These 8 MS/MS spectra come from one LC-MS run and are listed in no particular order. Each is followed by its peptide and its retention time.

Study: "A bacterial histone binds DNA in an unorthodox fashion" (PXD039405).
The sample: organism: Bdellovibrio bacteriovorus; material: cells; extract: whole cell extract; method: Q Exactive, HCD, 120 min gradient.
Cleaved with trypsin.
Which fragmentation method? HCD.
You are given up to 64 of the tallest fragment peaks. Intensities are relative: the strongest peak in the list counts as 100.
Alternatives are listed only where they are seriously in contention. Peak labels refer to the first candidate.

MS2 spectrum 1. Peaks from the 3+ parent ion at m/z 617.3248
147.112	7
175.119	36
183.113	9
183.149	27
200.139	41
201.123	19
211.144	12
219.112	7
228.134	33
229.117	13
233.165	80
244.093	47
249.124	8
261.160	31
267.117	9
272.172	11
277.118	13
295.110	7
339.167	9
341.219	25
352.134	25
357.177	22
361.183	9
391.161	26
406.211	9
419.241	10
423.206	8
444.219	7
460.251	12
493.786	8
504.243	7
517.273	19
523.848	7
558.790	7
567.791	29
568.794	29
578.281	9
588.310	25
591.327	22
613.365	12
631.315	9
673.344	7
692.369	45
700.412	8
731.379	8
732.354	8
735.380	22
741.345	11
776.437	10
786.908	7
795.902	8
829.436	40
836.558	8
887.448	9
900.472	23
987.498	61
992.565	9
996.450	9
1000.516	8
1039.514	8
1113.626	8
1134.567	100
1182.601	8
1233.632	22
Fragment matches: {"175.119": "y1+ +R", "272.172": "y2+ +P", "419.241": "y3+ +F", "591.327": "y5+ +TA", "692.369": "y6+ +T", "829.436": "y7+ +H", "900.472": "y8+ +A", "987.498": "y9+ +S", "1134.567": "y10+ +F", "567.791": "y10++", "1233.632": "y11+ +V", "261.160": "b2+ +IF", "504.243": "b4+ +EN", "406.211": "y7-H2O++", "558.790": "y10-H2O++", "786.908": "y14-NH3++", "233.165": "a2+", "200.139": "internal NL-CO", "219.112": "internal AF", "228.134": "internal NL", "244.093": "internal EN", "249.124": "internal FE-CO", "277.118": "internal FE", "339.167": "internal ENL-H2O", "357.177": "internal ENL", "391.161": "internal FEN"}
Proposed sequence: IFENLVFSAHTTAFPR (prob. 99%)
tR = 119.6 min

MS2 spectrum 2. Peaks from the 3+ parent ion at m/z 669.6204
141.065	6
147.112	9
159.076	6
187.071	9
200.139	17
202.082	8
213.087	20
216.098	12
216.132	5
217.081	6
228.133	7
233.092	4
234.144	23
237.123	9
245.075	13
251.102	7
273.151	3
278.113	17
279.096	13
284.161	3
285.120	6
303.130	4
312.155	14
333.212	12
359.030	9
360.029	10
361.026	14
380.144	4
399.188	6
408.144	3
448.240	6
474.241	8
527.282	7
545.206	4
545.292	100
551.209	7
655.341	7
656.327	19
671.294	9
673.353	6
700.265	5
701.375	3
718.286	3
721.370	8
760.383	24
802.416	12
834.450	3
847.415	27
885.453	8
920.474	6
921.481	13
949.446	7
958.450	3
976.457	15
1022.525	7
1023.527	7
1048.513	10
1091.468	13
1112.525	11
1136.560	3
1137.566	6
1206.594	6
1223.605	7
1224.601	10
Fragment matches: {"147.112": "y1+ +K", "234.144": "y2+ +S", "333.212": "y3+ +V", "448.240": "y4+ +D", "545.292": "y5+ +P", "273.151": "y5++", "673.353": "y6+ +Q", "760.383": "y7+ +S", "847.415": "y8+ +S", "976.457": "y9+ +E", "187.071": "b2+ +AD", "551.209": "b5+ +YNS", "216.132": "y2-H2O+", "527.282": "y5-H2O+", "655.341": "y6-H2O+", "656.327": "y6-NH3+", "958.450": "y9-H2O+", "159.076": "a2+", "202.082": "internal NS", "213.087": "internal PD", "216.098": "internal SQ", "217.081": "internal ES", "245.075": "internal DE", "251.102": "internal DY-CO", "278.113": "internal YN", "279.096": "internal DY", "285.120": "internal NST-H2O", "303.130": "internal NST", "312.155": "internal PDV", "380.144": "internal TYD", "399.188": "internal PDVS"}
Proposed sequence: ADYNSTTYDESSQPDVSK (prob. 99%)
tR = 63.4 min

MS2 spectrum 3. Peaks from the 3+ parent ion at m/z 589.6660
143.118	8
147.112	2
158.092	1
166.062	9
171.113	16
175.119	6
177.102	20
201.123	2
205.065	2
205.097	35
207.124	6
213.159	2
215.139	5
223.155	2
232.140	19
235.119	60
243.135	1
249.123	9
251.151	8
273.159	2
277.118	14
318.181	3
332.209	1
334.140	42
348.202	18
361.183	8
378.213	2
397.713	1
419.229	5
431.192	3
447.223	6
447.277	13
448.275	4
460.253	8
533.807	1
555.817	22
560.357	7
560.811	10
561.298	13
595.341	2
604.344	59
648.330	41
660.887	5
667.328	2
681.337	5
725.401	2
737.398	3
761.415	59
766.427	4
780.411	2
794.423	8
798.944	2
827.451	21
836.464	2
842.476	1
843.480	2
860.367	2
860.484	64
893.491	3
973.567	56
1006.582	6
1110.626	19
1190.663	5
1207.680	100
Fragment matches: {"175.119": "y1+ +R", "232.140": "y2+ +G", "361.183": "y3+ +E", "460.253": "y4+ +V", "561.298": "y5+ +T", "648.330": "y6+ +S", "761.415": "y7+ +I", "860.484": "y8+ +V", "973.567": "y9+ +L", "1110.626": "y10+ +H", "555.817": "y10++", "1207.680": "y11+ +P", "604.344": "y11++", "660.887": "y12++ +I", "725.401": "y13++ +E", "798.944": "y14++ +F", "827.451": "y15++ +G", "171.113": "b2+ +IG", "318.181": "b3+ +F", "447.223": "b4+ +E", "794.423": "b7+ +IPH", "397.713": "b7++", "158.092": "y1-NH3+", "842.476": "y8-H2O+", "1190.663": "y11-NH3+", "595.341": "y11-H2O++", "143.118": "a2+", "419.229": "a4+", "766.427": "a7+", "177.102": "internal GF-CO", "201.123": "internal IS", "205.097": "internal GF", "207.124": "internal PH-CO", "213.159": "internal LV", "215.139": "internal EI-CO", "223.155": "internal HL-CO", "235.119": "internal PH", "243.135": "internal EI", "249.123": "internal FE-CO", "251.151": "internal HL", "277.118": "internal FE", "334.140": "internal GFE", "348.202": "internal IPH", "560.357": "internal PHLVI", "843.480": "y8-H2O+ isotope"}
Proposed sequence: IGFEIPHLVISTVEGR (prob. 99%)
tR = 126.7 min

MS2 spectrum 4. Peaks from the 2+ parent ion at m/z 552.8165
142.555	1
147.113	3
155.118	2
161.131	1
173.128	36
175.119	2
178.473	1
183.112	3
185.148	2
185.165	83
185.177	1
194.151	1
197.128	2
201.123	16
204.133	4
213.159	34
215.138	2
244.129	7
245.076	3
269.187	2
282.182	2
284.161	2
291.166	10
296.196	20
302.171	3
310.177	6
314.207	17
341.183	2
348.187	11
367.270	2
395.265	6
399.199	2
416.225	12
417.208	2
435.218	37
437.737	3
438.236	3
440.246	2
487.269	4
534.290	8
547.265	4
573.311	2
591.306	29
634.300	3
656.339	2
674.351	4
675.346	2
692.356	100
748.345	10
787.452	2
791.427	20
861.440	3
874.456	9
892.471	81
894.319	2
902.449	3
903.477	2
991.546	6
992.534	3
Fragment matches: {"147.113": "y1+ +K", "204.133": "y2+ +G", "291.166": "y3+ +S", "348.187": "y4+ +G", "435.218": "y5+ +S", "534.290": "y6+ +V", "591.306": "y7+ +G", "692.356": "y8+ +T", "791.427": "y9+ +V", "892.471": "y10+ +T", "991.546": "y11+ +V", "213.159": "b2+ +LV", "314.207": "b3+ +T", "417.208": "y5-H2O+", "674.351": "y8-H2O+", "874.456": "y10-H2O+", "437.737": "y10-H2O++", "487.269": "y11-H2O++", "296.196": "b3-H2O+", "395.265": "b4-H2O+", "185.165": "a2+", "173.128": "internal VT-CO", "183.112": "internal VT-H2O", "201.123": "internal VT", "244.129": "internal GVS", "284.161": "internal TVT-H2O", "302.171": "internal TVT", "438.236": "y10-H2O++ isotope"}
Proposed sequence: LVTVTGVSGSGK (prob. 99%)
tR = 59.4 min

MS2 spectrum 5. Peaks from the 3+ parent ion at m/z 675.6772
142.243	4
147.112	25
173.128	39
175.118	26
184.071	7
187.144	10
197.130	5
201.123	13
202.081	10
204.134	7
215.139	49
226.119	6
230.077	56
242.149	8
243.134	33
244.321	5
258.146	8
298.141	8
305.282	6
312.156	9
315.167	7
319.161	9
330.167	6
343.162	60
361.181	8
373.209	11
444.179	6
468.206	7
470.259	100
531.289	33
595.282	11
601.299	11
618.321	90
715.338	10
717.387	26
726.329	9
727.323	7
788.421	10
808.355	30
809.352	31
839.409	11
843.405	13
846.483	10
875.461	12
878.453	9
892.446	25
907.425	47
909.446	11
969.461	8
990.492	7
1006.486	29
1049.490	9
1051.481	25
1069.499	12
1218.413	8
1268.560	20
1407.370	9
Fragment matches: {"175.118": "y1+ +R", "361.181": "y3+ +AD", "531.289": "y5+ +GI", "618.321": "y6+ +S", "717.387": "y7+ +V", "788.421": "y8+ +A", "875.461": "y9+ +S", "990.492": "y10+ +D", "1268.560": "y12+ +YD", "243.134": "b2+ +IE", "330.167": "b3+ +S", "601.299": "y6-NH3+", "312.156": "b3-H2O+", "215.139": "a2+", "242.149": "internal GIA", "258.146": "internal SAV", "315.167": "internal AVSG"}
Proposed sequence: IESVSLKYDDSAVSGIADR (prob. 99%)
tR = 94.5 min

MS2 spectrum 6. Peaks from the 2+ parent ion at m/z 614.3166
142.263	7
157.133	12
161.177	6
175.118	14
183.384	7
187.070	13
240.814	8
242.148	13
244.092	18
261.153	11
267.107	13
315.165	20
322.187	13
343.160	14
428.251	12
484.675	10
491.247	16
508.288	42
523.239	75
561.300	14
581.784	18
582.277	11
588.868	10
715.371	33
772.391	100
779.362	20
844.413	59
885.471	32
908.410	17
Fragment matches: {"261.153": "y2+ +NK", "772.391": "y6+", "885.471": "y7+ +I", "187.070": "b2+ +GE", "244.092": "b3+ +G", "343.160": "b4+ +V", "315.165": "a4+"}
Proposed sequence: GEGVIPERENK (prob. 90%)
tR = 40.8 min

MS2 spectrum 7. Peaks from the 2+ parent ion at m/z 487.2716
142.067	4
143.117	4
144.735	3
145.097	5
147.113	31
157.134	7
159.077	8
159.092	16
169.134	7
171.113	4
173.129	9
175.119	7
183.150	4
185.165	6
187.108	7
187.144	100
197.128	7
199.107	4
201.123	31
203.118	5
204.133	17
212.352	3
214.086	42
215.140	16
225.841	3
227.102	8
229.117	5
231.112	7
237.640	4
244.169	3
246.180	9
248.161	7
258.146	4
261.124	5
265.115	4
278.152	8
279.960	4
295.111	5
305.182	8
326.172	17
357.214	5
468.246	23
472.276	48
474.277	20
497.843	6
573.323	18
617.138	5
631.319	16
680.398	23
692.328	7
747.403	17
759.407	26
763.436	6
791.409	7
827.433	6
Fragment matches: {"147.113": "y1+ +K", "246.180": "y2+ +V", "472.276": "y4+ +PE", "573.323": "y5+ +T", "759.407": "y6+ +W", "215.140": "b2+ +TL", "827.433": "b7+", "357.214": "y3-H2O+", "197.128": "b2-H2O+", "187.144": "a2+", "171.113": "internal TP-CO", "199.107": "internal TP", "201.123": "internal EV-CO", "227.102": "internal PE", "229.117": "internal EV", "326.172": "internal PEV", "159.092": "imm. W"}
Proposed sequence: TLWTPEVK (prob. 98%)
tR = 85.8 min

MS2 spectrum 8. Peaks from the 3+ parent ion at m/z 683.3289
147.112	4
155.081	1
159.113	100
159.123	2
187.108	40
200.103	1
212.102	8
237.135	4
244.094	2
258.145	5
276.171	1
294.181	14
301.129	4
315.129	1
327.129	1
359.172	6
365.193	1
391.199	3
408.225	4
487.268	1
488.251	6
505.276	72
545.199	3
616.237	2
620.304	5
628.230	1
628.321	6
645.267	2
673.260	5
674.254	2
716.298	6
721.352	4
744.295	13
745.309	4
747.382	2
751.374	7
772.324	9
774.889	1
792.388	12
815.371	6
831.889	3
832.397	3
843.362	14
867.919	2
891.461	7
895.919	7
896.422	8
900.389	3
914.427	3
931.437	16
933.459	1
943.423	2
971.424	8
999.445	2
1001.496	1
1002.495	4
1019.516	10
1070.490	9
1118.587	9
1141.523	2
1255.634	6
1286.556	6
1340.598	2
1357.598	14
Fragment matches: {"147.112": "y1+ +K", "294.181": "y2+ +F", "408.225": "y3+ +N", "505.276": "y4+ +P", "620.304": "y5+ +D", "721.352": "y6+ +T", "792.388": "y7+ +A", "891.461": "y8+ +V", "1019.516": "y9+ +Q", "1118.587": "y10+ +V", "1255.634": "y11+ +H", "628.321": "y11++", "831.889": "y14++ +DEY", "895.919": "y16++ +GA", "931.437": "y17++ +A", "187.108": "b2+ +SV", "258.145": "b3+ +A", "276.171": "y2-H2O+", "391.199": "y3-NH3+", "487.268": "y4-H2O+", "488.251": "y4-NH3+", "1001.496": "y9-H2O+", "1002.495": "y9-NH3+", "159.113": "a2+", "200.103": "internal AGA", "212.102": "internal PN", "237.135": "internal HV", "244.094": "internal GAD", "301.129": "internal YH", "315.129": "internal AGAD", "327.129": "internal DPN", "359.172": "internal PNF", "365.193": "internal HVQ", "545.199": "internal DEYH", "832.397": "y14++ isotope", "896.422": "y16++ isotope"}
Proposed sequence: SVAGADEYHVQVATDPNFK (prob. 99%)
tR = 82.7 min